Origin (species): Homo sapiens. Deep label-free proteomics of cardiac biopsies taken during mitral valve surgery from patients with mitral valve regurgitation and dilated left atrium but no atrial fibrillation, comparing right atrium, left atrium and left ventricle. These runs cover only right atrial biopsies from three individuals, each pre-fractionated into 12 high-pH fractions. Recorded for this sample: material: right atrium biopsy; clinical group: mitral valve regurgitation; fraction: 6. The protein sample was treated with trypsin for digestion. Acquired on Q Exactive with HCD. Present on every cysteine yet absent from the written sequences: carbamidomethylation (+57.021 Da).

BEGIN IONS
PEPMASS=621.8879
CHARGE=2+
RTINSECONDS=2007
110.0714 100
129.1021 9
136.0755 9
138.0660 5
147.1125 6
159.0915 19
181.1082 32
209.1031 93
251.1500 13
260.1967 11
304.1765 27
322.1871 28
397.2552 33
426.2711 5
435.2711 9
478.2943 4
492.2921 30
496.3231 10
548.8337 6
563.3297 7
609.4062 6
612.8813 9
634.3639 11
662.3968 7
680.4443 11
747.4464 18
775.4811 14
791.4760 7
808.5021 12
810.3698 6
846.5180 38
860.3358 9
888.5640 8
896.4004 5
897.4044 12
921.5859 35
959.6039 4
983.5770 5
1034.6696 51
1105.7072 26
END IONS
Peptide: HAIIQALVHLK (99%)
Modifications: none | Formula: C58H99N17O13 | Error: +0.3 ppm
Fragment matches: 147.1125 -> y1 | 260.1967 -> y2 | 397.2552 -> y3 | 496.3231 -> y4 | 609.4062 -> y5 | 680.4443 -> y6 | 808.5021 -> y7 | 921.5859 -> y8 | 1034.6696 -> y9 | 1105.7072 -> y10 | 209.1031 -> b2 | 322.1871 -> b3 | 435.2711 -> b4 | 563.3297 -> b5 | 634.3639 -> b6 | 747.4464 -> b7 | 846.5180 -> b8 | 983.5770 -> b9 | 492.2921 -> b9^2 | 548.8337 -> b10^2 | 129.1021 -> y1-18 | 791.4760 -> y7-17 | 304.1765 -> b3-18 | 181.1082 -> a2 | 612.8813 -> prec-18^2 | 251.1500 -> HL internal | 426.2711 -> AIIQ internal | 110.0714 -> immonium H